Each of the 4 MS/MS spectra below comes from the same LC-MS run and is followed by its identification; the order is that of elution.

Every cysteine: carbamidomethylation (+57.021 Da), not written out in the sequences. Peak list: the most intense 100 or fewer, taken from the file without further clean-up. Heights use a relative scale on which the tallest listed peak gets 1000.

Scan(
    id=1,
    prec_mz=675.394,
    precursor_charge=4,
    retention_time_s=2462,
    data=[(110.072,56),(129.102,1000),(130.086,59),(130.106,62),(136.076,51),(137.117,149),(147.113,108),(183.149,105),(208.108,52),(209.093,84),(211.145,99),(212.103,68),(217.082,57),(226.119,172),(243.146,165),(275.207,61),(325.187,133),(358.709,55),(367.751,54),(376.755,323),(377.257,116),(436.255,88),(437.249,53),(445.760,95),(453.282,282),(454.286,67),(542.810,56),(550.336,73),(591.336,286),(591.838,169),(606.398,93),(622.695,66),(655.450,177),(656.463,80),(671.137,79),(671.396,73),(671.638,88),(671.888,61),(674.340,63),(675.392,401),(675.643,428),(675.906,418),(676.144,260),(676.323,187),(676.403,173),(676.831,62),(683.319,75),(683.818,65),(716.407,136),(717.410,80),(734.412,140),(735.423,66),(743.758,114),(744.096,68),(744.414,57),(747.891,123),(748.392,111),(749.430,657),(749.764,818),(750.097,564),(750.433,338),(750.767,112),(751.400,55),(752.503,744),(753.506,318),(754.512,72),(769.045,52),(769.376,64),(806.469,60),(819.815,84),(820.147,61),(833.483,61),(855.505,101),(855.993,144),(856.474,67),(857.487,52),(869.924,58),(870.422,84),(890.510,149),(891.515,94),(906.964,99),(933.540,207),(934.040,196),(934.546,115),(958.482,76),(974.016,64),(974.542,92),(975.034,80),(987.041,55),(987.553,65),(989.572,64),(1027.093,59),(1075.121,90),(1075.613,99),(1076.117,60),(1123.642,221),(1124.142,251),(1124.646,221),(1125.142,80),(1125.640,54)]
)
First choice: KNPLPPSVGVVDKKEETQPPVALKK
How sure: 99%
Formula: C122H208N32O36
Source protein: SERPINE1 mRNA-binding protein 1 (SERBP1, Q8NC51)
Precursor neutral mass: 2697.547 Da
Residues the ladder does not order: K1-N2, P3-L4, P6-S7, V11-Q18, P20-L23
Annotated peaks: 129.10 y1-H2O | 749.76 y21+++ isotope | 752.50 y7 | 749.43 y21+++ | 750.10 y21+++ 2nd isotope | 675.64 prec++++ isotope | 675.39 prec++++ | 750.43 y21+++ 3rd isotope | 376.76 y7++ | 753.51 y7 isotope | 453.28 b4 | 1124.14 y21++ isotope | 1123.64 y21++ | 1124.65 y21++ 2nd isotope | 933.54 y17++ | 934.04 y17++ isotope | 655.45 y6 | 226.12 b2-NH3 | 243.15 b2 | 890.51 b9 | 734.41 b7 | 716.41 b7-H2O | 325.19 internal NPL | 377.26 y7++ isotope | 934.55 y17++ 2nd isotope | 147.11 y1 | 183.15 internal PL-CO | 855.51 y15++ | 211.15 internal PL | 445.76 b9++ | 891.52 b9 isotope | 606.40 internal PPVALK | 1075.12 y20++ | 436.26 b4-NH3 | 1125.14 y21++ 3rd isotope | 717.41 b7-H2O isotope | 671.14 prec-NH3++++ | 550.34 b5 | 754.51 y7 2nd isotope | 212.10 internal NP | 454.29 b4 isotope | 622.70 y17+++ | 974.02 b18++ | 989.57 b10 | 130.11 y1-H2O isotope | 275.21 y2 | 833.48 b8 | 130.09 y1-NH3 | 358.71 b7-H2O++ | 437.25 b9-NH3++

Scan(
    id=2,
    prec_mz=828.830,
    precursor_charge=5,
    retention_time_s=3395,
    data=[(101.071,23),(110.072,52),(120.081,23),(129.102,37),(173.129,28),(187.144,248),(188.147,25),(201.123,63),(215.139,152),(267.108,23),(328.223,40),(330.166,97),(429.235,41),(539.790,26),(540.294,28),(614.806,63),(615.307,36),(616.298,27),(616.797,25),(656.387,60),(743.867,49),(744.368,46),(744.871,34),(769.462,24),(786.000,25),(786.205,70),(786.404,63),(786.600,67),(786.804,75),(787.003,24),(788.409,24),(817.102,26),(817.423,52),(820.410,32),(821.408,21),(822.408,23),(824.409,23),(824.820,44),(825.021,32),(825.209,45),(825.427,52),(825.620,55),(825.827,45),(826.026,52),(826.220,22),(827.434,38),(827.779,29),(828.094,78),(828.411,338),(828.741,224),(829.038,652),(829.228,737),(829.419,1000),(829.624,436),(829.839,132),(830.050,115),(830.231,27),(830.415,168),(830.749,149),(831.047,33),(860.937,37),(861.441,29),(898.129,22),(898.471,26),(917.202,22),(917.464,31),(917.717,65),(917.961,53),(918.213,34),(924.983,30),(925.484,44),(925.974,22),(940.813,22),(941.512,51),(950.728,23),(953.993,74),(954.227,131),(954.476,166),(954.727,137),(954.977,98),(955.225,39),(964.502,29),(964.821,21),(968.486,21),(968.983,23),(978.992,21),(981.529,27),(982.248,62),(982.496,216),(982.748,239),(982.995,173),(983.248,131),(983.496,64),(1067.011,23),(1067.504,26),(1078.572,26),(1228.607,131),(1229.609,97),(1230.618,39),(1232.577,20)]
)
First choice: TIIFCETKKEAQELSQNSAIKQDAQSLHGDIPQKQR
How sure: 90%
Formula: C176H291N53O60S
Source protein: Nucleolar RNA helicase 2 (DDX21, Q9NR30)
Precursor neutral mass: 4139.114 Da
Residues the ladder does not order: T1-I2, F4-Q16, N17-A19, Q22-L27, G29-D30, P32-R36
Annotated peaks: 187.14 a2 | 215.14 b2 | 330.17 internal ELS | 953.99 b16++ | 786.21 y34^5 isotope | 786.60 y34^5 3rd isotope | 786.40 y34^5 2nd isotope | 656.39 y5 | 825.62 prec-NH3^5 isotope | 825.43 prec-NH3^5 | 110.07 imm. H | 826.03 prec-NH3^5 3rd isotope | 941.51 y8 | 825.83 prec-NH3^5 2nd isotope | 925.48 y16++ isotope | 328.22 b3 | 860.94 y15++ | 924.98 y16++ | 861.44 y15++ isotope | 540.29 y9++ isotope | 981.53 y17++ | 1078.57 y9 | 539.79 y9++ | 786.00 y34^5 | 188.15 a2 isotope | 769.46 y6 | 120.08 imm. F | 101.07 imm. Q

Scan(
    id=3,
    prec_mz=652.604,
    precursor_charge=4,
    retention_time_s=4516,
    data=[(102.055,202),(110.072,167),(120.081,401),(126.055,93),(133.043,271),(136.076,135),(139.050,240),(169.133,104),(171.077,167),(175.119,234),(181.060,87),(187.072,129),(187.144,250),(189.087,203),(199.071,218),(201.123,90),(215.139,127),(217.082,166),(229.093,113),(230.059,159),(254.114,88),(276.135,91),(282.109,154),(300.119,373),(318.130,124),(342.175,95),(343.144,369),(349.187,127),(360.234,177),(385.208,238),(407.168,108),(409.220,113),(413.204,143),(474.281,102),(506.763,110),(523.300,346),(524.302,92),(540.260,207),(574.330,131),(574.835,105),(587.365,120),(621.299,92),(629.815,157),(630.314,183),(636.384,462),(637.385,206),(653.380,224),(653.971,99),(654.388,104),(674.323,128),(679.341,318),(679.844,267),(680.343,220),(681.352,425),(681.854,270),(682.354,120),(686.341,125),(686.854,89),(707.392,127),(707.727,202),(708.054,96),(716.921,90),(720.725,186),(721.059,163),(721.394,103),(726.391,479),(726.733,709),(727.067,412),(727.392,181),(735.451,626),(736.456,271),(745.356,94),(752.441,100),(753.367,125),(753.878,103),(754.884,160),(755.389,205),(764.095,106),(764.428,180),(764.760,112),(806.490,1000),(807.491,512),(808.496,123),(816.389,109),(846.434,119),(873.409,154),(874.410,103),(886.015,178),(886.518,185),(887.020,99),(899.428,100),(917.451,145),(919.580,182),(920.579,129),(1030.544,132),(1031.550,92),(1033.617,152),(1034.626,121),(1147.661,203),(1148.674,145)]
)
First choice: ESTLGPDHPAVAATLNNLAVLYGKR
How sure: 99%
Formula: C115H187N33O36
Source protein: Kinesin light chain 4 (KLC4, Q9NSK0)
Precursor neutral mass: 2606.387 Da
Residues the ladder does not order: E1-S2, L4-G5, P6-H8, P9-V11, A13-L15, G23-K24
Annotated peaks: 806.49 y7 | 735.45 y6 | 807.49 y7 isotope | 636.38 y5 | 300.12 b3-H2O | 523.30 y4 | 736.46 y6 isotope | 175.12 y1 | 199.07 b2-H2O | 637.39 y5 isotope | 189.09 a2 | 1147.66 y10 | 707.73 y20+++ isotope | 102.06 a1 | 886.52 y17++ isotope | 919.58 y8 | 764.43 y22+++ isotope | 886.02 y17++ | 360.23 y3 | 110.07 imm. H | 217.08 b2 | 1033.62 y9 | 413.20 b4-H2O | 136.08 imm. Y | 574.33 y10++ | 920.58 y8 isotope | 707.39 y20+++ | 349.19 internal YGK | 318.13 b3 | 808.50 y7 2nd isotope | 1034.63 y9 isotope | 764.76 y22+++ 2nd isotope | 407.17 internal GPDH | 764.10 y22+++ | 574.84 y10++ isotope | 752.44 y14++ | 887.02 y17++ 2nd isotope | 342.18 internal LNN | 524.30 y4 isotope | 716.92 y13++

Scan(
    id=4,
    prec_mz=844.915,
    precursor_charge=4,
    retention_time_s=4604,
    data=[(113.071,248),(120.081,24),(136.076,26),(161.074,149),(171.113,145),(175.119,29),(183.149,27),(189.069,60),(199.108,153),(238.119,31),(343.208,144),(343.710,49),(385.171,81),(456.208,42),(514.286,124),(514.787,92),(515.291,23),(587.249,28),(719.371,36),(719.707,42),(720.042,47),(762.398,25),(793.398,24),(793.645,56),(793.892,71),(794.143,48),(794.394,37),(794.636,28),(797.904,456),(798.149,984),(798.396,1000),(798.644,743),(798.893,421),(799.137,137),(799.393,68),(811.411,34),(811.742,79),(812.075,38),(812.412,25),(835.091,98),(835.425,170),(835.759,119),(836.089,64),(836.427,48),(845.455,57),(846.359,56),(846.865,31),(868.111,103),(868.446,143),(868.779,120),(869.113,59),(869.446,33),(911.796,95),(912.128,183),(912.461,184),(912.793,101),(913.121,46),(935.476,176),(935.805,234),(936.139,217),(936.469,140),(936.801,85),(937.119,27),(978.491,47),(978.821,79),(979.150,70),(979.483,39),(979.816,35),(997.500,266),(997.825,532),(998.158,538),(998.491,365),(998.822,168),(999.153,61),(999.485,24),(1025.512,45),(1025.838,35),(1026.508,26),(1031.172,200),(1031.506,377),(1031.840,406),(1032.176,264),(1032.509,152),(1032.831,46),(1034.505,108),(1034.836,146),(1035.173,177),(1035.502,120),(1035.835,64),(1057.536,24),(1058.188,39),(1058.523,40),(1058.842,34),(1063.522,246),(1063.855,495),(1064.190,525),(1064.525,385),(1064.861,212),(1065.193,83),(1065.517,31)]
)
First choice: GMPTGEAMVAFESRDEATAAVIDLNDRPIGSR
How sure: 99%
Formula: C141H230N42O50S2
Source protein: RNA-binding protein 12 (RBM12, Q9NTZ6)
Precursor neutral mass: 3375.631 Da
Residues the ladder does not order: G1-M2, S13-D23, L24-D26, R27-S31
Annotated peaks: 1064.19 y30+++ 2nd isotope | 1063.86 y30+++ isotope | 1031.84 y29+++ 2nd isotope | 1064.53 y30+++ 3rd isotope | 1031.51 y29+++ isotope | 997.50 y28+++ | 1032.18 y29+++ 3rd isotope | 1063.52 y30+++ | 935.81 y26+++ isotope | 936.14 y26+++ 2nd isotope | 1031.17 y29+++ | 912.46 y25+++ 2nd isotope | 912.13 y25+++ isotope | 935.48 y26+++ | 835.43 y23+++ isotope | 161.07 a2 | 343.21 y6++ | 868.45 y24+++ isotope | 936.47 y26+++ 3rd isotope | 514.29 y9++ | 868.78 y24+++ 2nd isotope | 835.76 y23+++ 2nd isotope | 868.11 y24+++ | 912.79 y25+++ 3rd isotope | 835.09 y23+++ | 911.80 y25+++ | 514.79 y9++ isotope | 385.17 internal PTGE | 978.82 y27+++ isotope | 811.74 y22+++ isotope | 979.15 y27+++ 2nd isotope | 836.09 y23+++ 3rd isotope | 189.07 b2 | 869.11 y24+++ 3rd isotope | 343.71 y6++ isotope | 978.49 y27+++ | 720.04 y20+++ 2nd isotope | 456.21 internal PTGEA | 719.71 y20+++ isotope | 979.48 y27+++ 3rd isotope | 812.08 y22+++ 2nd isotope | 719.37 y20+++ | 811.41 y22+++ | 175.12 y1 | 587.25 internal PTGEAM | 812.41 y22+++ 3rd isotope | 762.40 y21+++ | 120.08 imm. F | 515.29 y9++ 2nd isotope

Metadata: The sample comes from Homo sapiens. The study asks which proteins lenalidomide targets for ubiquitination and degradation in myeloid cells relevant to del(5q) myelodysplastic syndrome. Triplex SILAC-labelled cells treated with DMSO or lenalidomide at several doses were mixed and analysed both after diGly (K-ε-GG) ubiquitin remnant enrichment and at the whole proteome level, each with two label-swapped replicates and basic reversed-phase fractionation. Digestion: trypsin. The fragmentation method was HCD.